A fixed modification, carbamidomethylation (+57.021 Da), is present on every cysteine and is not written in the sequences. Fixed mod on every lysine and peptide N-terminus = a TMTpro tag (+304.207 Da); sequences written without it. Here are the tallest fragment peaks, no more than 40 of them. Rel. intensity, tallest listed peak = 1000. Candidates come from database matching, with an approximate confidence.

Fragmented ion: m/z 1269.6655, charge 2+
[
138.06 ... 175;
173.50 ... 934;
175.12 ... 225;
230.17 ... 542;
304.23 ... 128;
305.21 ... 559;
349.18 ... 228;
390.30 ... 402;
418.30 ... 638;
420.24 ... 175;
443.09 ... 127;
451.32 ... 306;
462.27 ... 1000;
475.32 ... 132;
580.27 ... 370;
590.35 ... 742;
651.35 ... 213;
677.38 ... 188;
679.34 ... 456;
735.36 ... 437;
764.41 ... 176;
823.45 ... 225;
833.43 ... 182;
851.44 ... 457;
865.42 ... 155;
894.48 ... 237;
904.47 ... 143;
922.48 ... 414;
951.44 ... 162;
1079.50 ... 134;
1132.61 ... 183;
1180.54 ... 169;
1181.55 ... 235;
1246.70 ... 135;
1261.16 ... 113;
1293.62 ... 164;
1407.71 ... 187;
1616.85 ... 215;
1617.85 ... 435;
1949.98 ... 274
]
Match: LGDSSSAPLLLTQSEGTDLSSR (very high)
Mods: only the fixed ones | Elemental formula: C100[13C]7H181N27[15N]2O41 | Calculated mass: 2537.3145 Da | Mass error: +0.8 ppm | Bonds covered: 16 of 21 | Observed mass: 2537.316 Da | Order taken from the database: P8-L9, S14-E15, G16-D18
Marked peaks: {"175.12": "y1", "305.21": "tag ion", "349.18": "y3", "390.30": "a1", "418.30": "b1", "462.27": "y4", "475.32": "b2", "590.35": "b3", "677.38": "b4", "735.36": "y7", "764.41": "b5", "823.45": "a6", "833.43": "b6-H2O", "851.44": "b6", "894.48": "a7", "904.47": "b7-H2O", "922.48": "b7", "951.44": "y9", "1079.50": "y10", "1132.61": "b9", "1180.54": "y11", "1181.55": "y11+i", "1261.16": "precursor-NH3^2", "1293.62": "y12", "1616.85": "y15"}

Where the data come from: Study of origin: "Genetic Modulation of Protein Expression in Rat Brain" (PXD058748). Species of origin: Rattus norvegicus. Sample details: material: whole brain. Digestion: trypsin. Instrument: Orbitrap Fusion; fragmentation: HCD.